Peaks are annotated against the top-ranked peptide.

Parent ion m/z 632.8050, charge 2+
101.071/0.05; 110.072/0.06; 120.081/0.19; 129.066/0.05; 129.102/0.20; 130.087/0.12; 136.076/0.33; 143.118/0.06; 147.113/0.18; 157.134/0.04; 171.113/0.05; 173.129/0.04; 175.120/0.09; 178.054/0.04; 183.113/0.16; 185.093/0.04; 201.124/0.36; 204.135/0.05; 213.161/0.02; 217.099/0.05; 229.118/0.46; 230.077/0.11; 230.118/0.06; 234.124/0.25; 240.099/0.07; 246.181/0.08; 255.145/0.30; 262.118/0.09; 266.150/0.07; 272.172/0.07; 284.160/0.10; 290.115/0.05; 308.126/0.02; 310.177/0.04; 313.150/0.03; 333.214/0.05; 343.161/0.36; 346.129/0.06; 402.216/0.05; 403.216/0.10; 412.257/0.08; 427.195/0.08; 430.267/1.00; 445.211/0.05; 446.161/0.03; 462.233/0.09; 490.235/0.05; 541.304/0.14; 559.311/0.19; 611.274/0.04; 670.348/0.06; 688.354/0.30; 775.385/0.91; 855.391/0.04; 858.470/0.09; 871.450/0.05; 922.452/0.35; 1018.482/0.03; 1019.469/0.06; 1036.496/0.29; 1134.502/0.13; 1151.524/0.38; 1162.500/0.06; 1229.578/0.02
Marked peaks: 147.113 [y1], 246.181 [y2], 333.214 [y3], 430.267 [y4], 559.311 [y5], 688.354 [y6], 775.385 [y7], 922.452 [y8], 1036.496 [y9], 1151.524 [y10], 229.118 [b2], 343.161 [b3], 490.235 [b4], 129.102 [y1-H2O], 130.087 [y1-NH3], 412.257 [y4-H2O], 541.304 [y5-H2O], 670.348 [y6-H2O], 1018.482 [y9-H2O], 1019.469 [y9-NH3], 1134.502 [y10-NH3], 201.124 [a2], 462.233 [a4], 185.093 [internal PS], 230.077 [internal DN], 234.124 [internal NF-CO], 262.118 [internal NF], 266.150 [internal PSV-H2O], 284.160 [internal PSV], 120.081 [F immonium]
Leading candidate: IDNFSEEPSVK
Confidence: very strong, 99%
Bond coverage: 10 of 10 | Measured neutral mass: 1263.595 Da

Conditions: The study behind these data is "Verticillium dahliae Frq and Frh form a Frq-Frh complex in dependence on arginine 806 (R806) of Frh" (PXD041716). The material is from Verticillium dahliae JR2. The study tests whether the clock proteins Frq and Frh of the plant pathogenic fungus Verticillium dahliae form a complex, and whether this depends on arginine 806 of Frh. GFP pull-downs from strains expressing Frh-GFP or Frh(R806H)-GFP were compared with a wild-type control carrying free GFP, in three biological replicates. The sample: strain: JR2; material: mycelium; medium: simulated xylem medium; time: 2 days; extract: GFP pull-down eluate. The digestion used trypsin. Acquisition instrument: Q Exactive HF. Peaks come from MaxQuant's processed lists, in which most multiply charged fragments are given as 1+.